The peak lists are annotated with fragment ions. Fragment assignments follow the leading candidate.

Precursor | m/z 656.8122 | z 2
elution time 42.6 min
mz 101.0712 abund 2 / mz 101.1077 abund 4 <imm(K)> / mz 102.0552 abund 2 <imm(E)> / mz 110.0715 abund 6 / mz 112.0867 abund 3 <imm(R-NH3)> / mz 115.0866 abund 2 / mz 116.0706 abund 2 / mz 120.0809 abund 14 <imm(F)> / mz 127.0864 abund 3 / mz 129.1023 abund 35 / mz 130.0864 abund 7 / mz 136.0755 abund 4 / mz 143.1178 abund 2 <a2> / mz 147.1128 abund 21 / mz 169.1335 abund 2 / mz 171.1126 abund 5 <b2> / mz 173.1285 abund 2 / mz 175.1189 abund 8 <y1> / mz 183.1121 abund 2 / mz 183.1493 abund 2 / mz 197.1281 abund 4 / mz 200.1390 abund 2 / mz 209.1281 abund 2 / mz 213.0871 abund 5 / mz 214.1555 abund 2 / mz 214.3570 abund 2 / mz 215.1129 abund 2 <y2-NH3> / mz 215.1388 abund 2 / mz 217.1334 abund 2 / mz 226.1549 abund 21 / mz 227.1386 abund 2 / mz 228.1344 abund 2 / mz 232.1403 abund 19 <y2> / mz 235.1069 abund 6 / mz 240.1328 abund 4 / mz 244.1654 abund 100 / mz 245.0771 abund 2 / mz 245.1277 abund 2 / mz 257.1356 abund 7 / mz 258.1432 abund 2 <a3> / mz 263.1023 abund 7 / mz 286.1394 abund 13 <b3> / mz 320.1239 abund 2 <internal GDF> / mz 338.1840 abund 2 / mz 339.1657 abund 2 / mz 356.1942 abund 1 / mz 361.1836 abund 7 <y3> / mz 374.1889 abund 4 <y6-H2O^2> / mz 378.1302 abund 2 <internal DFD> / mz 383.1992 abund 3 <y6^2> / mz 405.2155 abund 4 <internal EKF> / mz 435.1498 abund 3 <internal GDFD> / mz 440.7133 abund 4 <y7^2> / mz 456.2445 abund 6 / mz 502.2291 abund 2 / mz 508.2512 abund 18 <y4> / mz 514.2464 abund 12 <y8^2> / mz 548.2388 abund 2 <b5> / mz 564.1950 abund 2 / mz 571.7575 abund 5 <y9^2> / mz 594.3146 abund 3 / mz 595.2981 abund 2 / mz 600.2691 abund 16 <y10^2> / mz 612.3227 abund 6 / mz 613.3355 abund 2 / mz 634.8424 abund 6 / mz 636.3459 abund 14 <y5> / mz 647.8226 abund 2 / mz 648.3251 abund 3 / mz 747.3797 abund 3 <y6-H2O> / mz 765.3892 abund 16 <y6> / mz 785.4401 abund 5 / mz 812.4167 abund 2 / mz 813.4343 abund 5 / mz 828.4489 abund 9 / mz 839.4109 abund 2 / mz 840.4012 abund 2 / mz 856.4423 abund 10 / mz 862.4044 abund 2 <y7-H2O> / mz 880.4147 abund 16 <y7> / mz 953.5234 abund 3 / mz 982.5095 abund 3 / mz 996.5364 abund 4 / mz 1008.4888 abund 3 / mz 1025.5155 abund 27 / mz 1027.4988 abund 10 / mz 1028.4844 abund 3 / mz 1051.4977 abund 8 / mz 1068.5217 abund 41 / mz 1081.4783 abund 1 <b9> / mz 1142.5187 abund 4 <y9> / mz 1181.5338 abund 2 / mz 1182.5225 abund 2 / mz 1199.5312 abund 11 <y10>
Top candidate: IGDFDEKFEGR
Reliability: firm, 99%
Intensity explained: 33%
Bond coverage: 10 of 10
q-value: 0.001
Protein match: Uncharacterized protein (DPMN_121836, A0A9D4GNJ1)
Protein positions: 32-42
Species: Dreissena polymorpha
Measured neutral mass: 1311.610 Da
Termini: one end was not made by the enzyme
Order not fixed by the main ion series: none

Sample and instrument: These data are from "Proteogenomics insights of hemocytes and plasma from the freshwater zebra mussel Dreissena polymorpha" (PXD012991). Species: Dreissena polymorpha. The proteins were cleaved with trypsin. Instrument: Q Exactive.